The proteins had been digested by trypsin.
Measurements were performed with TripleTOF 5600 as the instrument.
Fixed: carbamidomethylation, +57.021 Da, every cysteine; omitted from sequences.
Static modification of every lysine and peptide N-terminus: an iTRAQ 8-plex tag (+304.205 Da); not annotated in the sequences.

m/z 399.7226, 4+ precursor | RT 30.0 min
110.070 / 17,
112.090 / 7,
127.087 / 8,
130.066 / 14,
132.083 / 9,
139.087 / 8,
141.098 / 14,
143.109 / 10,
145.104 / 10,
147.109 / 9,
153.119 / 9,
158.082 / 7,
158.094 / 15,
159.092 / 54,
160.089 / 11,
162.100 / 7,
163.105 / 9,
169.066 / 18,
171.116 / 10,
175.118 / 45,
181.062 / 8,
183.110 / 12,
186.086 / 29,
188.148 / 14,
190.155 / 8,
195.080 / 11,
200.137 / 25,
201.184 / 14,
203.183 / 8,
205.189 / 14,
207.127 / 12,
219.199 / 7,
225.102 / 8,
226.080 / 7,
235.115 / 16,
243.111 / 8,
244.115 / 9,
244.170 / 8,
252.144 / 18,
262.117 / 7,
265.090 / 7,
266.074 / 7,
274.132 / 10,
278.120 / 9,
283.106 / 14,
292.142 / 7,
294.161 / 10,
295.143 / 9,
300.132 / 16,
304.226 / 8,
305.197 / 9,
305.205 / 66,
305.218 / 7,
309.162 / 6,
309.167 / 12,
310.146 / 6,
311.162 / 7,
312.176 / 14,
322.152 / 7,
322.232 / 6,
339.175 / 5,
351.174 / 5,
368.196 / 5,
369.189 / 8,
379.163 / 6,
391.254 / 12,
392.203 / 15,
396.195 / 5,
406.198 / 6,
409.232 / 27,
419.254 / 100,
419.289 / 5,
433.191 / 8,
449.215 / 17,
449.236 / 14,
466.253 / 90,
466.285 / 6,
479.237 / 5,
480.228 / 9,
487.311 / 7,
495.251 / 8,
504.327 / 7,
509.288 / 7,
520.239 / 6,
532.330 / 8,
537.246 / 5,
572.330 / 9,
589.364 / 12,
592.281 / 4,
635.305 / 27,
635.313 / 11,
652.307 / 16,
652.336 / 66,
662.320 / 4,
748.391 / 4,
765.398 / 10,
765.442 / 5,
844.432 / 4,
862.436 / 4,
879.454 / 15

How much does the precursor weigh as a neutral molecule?
The value is 1594.861 Da, the product of (m/z − 1.00728) and 4.

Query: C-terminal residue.
The residue is arginine (R).

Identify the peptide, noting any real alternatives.
- NLGQNLWGPHR, probability 0.99

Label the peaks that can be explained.
imm H = 110.070 | y1-NH3+ = 158.094 | imm W = 159.092 | y1+ = 175.118 | internal GPH = 292.142 | y2+ = 312.176 | a1+ = 391.254 | y3-NH3+ = 392.203 | y3+ = 409.232 | b1+ = 419.254 | y4+ = 466.253 | b2+ = 532.330 | b3-NH3+ = 572.330 | b3+ = 589.364 | y5-NH3+ = 635.305 | y5+ = 652.336 | y6-NH3+ = 748.391 | y7-NH3+ = 862.436 | y7+ = 879.454

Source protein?
Regulator of chromosome condensation 2 (RCC2, A0ABI8AE57), residues 159 to 169.

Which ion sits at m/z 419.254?
At m/z 419.254: b1+, corresponding to the first residue (N), charge 1+.

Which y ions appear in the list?
y1, y2, y3, y4, y5 and y7.

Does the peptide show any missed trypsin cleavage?
None were missed.